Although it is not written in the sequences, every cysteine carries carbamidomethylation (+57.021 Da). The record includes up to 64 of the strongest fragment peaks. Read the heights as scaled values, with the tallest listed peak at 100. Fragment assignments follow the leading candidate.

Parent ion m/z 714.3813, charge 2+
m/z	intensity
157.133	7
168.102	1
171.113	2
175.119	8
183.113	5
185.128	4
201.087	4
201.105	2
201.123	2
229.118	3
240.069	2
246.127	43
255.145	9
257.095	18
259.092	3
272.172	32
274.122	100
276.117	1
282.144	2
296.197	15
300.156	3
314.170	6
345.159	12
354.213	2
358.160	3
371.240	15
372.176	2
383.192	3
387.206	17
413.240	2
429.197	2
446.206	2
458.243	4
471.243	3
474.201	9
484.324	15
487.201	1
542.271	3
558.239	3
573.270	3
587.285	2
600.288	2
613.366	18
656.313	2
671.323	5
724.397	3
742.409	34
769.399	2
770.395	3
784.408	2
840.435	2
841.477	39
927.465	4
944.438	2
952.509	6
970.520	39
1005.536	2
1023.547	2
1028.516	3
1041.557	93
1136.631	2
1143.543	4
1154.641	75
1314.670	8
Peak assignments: y1 (175.119); y2 (272.172); y3 (371.240); y4 (484.324); y5 (613.366); y6 (742.409); y7 (841.477); y8 (970.520); y9 (1041.557); y10 (1154.641); y11 (1314.670); b2 (274.122); b3 (387.206); b4 (458.243); b5 (587.285); b8 (944.438); y2-NH3 (255.145); y3-NH3 (354.213); y6-H2O (724.397); y8-H2O (952.509); y9-H2O (1023.547); y10-H2O (1136.631); a2 (246.127); int. IA-CO (157.133); int. IA (185.128); int. AE (201.087); int. EV-CO (201.123); int. EV (229.118); int. EE (259.092); int. AEV-H2O (282.144); int. AEV (300.156); int. IAE (314.170); int. CIA (345.159); int. EVE (358.160); int. EEI (372.176); int. IAEV (413.240); int. AEVE (429.197); int. VEEI (471.243); int. CIAE (474.201); int. EVEE (487.201)
Leading candidate: ICIAEVEEIVPR
Conf.: secure, 99%
Precursor error: -0.7 ppm
Share of listed intensity explained: 88%
Cleavages seen: 11 of 11
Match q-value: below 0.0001
Source protein: 3-oxoadipate CoA-succinyl transferase, alpha subunit (dxnG, Q5LNX1)
Residues: 185-196
Residues whose order the peaks leave open: none

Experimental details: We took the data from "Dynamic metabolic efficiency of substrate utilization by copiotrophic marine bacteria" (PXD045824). The study covers Alteromonas macleodii and Ruegeria pomeroyi DSS-3. Peptides were produced with trypsin as the protease. Measurements were performed with Orbitrap Fusion as the instrument.